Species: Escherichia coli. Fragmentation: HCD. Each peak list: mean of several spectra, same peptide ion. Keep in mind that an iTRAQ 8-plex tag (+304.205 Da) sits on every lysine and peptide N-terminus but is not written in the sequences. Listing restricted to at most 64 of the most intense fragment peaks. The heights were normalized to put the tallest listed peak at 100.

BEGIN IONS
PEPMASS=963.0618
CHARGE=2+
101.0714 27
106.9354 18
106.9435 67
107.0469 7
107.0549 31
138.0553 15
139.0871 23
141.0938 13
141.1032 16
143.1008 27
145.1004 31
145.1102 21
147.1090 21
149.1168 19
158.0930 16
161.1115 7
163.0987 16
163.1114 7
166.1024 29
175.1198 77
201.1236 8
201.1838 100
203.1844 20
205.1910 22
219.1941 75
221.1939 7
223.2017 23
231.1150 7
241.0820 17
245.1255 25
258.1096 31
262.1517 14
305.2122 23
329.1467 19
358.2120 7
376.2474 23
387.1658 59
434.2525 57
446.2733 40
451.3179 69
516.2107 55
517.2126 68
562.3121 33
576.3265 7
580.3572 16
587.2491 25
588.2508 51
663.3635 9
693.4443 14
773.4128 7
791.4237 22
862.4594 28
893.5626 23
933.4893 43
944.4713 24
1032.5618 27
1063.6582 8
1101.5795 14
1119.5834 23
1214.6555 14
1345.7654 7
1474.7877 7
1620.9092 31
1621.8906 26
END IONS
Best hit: EQTQAAVSLLEK - confident, 99%
Formula: C70[13C]14H145N21[15N]2O27; Calculated mass: 1924.1091 Da; Bond coverage: 11 of 11; Taxon: Escherichia coli; Stretches of unproven order: none
What each peak is: immonium Q (101.07), whole tag (305.21), b1 (434.25), y1 (451.32), b2 (562.31), y2 (580.36), b3 (663.36), y3 (693.44), b4-H2O (773.41), b4 (791.42), b5 (862.46), y5 (893.56), b6 (933.49), b7 (1032.56), y7 (1063.66), b8-H2O (1101.58), b8 (1119.58), b9-H2O (1214.66), b10 (1345.77), b11 (1474.79)